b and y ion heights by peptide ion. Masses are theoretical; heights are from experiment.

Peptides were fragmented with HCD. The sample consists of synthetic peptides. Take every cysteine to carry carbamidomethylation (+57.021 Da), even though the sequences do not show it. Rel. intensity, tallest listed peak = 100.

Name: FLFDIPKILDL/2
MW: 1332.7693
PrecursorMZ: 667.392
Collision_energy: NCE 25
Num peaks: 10
132.102 18 y1
247.129 21 y2
261.160 64 b2
523.255 25 b4
636.339 15 b5
698.445 100 y6
811.529 15 y7
926.556 35 y8
1073.624 89 y9
1087.655 13 b9

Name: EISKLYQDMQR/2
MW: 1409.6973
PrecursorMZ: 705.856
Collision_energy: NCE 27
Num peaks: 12
175.119 32 y1
434.218 20 y3
541.277 21 y8++
549.245 13 y4
571.345 7 b5
584.793 67 y9++
641.335 8 y10++
677.304 17 y5
840.367 85 y6
953.451 100 y7
1168.578 21 y9
1236.593 7 b10

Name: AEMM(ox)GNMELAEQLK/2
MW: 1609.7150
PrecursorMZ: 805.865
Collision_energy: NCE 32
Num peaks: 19
147.113 23 y1
201.087 72 b2
260.197 23 y2
332.127 35 b3
388.255 25 y3
479.163 7 b4
517.298 40 y4
536.184 3 b5
588.335 64 y5
640.305 7 y11++
701.419 48 y6
705.825 6 y12++
781.268 4 b7
830.462 46 y7
961.502 39 y8
1075.545 20 y9
1132.567 100 y10
1279.602 21 y11
1410.643 7 y12

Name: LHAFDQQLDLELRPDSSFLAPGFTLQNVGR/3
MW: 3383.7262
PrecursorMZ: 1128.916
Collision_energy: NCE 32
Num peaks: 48
175.119 6 y1
232.140 2 y2
235.132 3 b4++
251.150 100 b2
322.187 54 b3
445.252 2 y4
469.256 6 b4
544.796 6 y10++
573.310 3 y5
580.315 2 y11++
584.283 12 b5
686.394 2 y6
712.341 7 b6
787.442 3 y7
790.415 3 b13++
840.400 11 b7
896.455 4 b15++
934.510 1 y8
953.484 4 b8
981.513 5 y18++
983.487 2 b17++
991.532 4 y9
1038.055 23 y19++
1057.021 4 b18++
1068.511 6 b9
1088.585 39 y10
1102.577 7 y20++
1113.563 6 b19++
1149.082 8 b20++
1159.119 30 y21++
1159.622 47 y11
1181.595 2 b10
1197.608 2 b21++
1216.632 10 y22++
1272.706 3 y12
1273.174 11 y23++
1310.638 4 b11
1337.203 10 y24++
1401.233 17 y25++
1419.774 3 y13
1423.722 1 b12
1458.746 22 y26++
1470.748 2 b26++
1506.806 2 y14
1532.280 35 y27++
1567.799 71 y28++
1593.838 14 y15
1805.918 4 y17

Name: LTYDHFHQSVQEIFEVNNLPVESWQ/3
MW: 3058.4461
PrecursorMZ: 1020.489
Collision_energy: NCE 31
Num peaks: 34
147.076 67 y1
215.139 6 b2
333.156 35 y2
389.182 3 b6++
420.188 8 y3
493.229 3 b4
521.741 3 b8++
549.230 8 y4
565.257 8 b9++
614.791 6 b10++
630.288 9 b5
648.299 2 y5
678.820 29 b11++
743.341 100 b12++
745.352 50 y6
777.357 15 b6
799.884 36 b13++
858.436 4 y7
873.418 19 b14++
914.416 13 b7
937.939 40 b15++
972.479 4 y8
987.473 15 b16++
1042.474 16 b8
1044.495 14 b17++
1101.516 18 b18++
1129.506 7 b9
1158.058 19 b19++
1228.575 13 b10
1356.633 10 b11
1485.676 12 b12
1598.760 15 b13
1745.828 7 b14
1874.871 3 b15